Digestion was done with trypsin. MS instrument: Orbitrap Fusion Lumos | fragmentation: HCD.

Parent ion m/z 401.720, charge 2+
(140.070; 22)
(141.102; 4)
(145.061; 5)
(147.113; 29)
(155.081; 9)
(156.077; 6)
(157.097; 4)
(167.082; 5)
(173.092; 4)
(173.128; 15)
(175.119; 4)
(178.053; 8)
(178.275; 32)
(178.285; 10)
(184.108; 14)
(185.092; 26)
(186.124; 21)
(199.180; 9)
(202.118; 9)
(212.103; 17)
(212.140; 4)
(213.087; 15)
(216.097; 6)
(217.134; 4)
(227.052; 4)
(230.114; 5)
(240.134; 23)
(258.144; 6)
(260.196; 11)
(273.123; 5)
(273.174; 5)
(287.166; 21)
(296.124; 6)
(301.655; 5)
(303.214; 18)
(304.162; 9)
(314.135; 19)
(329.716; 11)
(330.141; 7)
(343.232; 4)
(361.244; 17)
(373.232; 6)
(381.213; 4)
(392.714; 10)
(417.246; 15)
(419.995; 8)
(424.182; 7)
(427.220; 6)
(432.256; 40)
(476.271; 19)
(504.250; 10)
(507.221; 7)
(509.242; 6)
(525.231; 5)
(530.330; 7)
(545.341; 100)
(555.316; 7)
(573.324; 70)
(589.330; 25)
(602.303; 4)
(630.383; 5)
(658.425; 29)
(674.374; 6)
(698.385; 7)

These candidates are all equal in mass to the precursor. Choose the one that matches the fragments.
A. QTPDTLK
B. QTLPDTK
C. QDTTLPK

The answer is A.

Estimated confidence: high
Peak labels:
147.113 y1
202.118 a2
212.103 b2-H2O
213.087 b2-NH3
230.114 b2
260.196 y2
287.166 y5++
296.124 int TPD-H2O
314.135 int TPD
343.232 y3-H2O
361.244 y3
392.714 parent-H2O++
424.182 b4-H2O
427.220 int PDTL
476.271 y4
525.231 b5-H2O
555.316 y5-H2O
573.324 y5
674.374 y6